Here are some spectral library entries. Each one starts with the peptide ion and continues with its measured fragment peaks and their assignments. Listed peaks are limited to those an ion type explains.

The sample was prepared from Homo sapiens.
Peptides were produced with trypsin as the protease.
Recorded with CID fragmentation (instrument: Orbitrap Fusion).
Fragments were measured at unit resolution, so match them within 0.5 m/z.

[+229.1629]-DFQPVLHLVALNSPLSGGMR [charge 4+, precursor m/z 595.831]
(359.39 58) "y(7)++ or b(4)++"
(420.21 12) "y(4)"
(507.31 47) "y(5)"
(587.66 100) "y(17)+++"
(620.17 52) "y(6) or b(3)"
(675.46 13) "b(10)++"
(717.43 51) "y(7) or b(4)"
(789.01 46) "b(12)++"
(832.48 22) "y(16)++ or b(13)++"
Match confidence: 99%

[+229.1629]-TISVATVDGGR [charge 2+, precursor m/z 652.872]
(272.13 3) "y(3)-NH3"
(289.20 69) "y(3)"
(303.23 3) "a(1)"
(331.27 11) "b(1)"
(387.12 3) "y(4)-NH3"
(404.25 3) "y(4)"
(416.34 3) "a(2)"
(426.37 2) "b(2)-H2O"
(444.28 11) "b(2)"
(513.32 3) "b(3)-H2O"
(531.33 11) "b(3)"
(604.26 6) "y(6)"
(612.38 6) "b(4)-H2O"
(643.85 31) "prec-H2O++"
(675.33 12) "y(7)"
(701.45 16) "b(5)"
(774.39 7) "y(8)"
(784.51 4) "b(6)-H2O"
(802.46 9) "b(6)"
(861.48 25) "y(9)"
(862.64 3) "y(9) isotope"
(883.46 8) "b(7)-H2O"
(901.49 5) "b(7)"
(974.49 18) "y(10)"
(998.62 4) "b(8)-H2O"
(1016.58 100) "b(8)"
(1017.59 17) "b(8) isotope"
(1073.74 2) "b(9)"
(1130.71 4) "b(10)"
Match confidence: 99%

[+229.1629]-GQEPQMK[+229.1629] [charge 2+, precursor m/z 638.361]
(287.17 6) "b(1)"
(376.29 16) "y(1)"
(387.24 5) "a(2)"
(415.29 14) "b(2)"
(507.28 13) "y(2)"
(516.26 22) "a(3)"
(544.30 82) "b(3)"
(617.49 3) "y(3)-H2O"
(629.74 31) "prec-H2O++"
(732.46 100) "y(4)"
(733.65 7) "y(4) isotope"
(741.40 3) "a(5)"
(769.42 12) "b(5)"
(861.57 11) "y(5)"
(872.47 4) "a(6)"
(900.45 9) "b(6)"
(901.37 2) "b(6) isotope"
(972.60 2) "y(6)-NH3"
(989.55 4) "y(6)"
Match confidence: 98%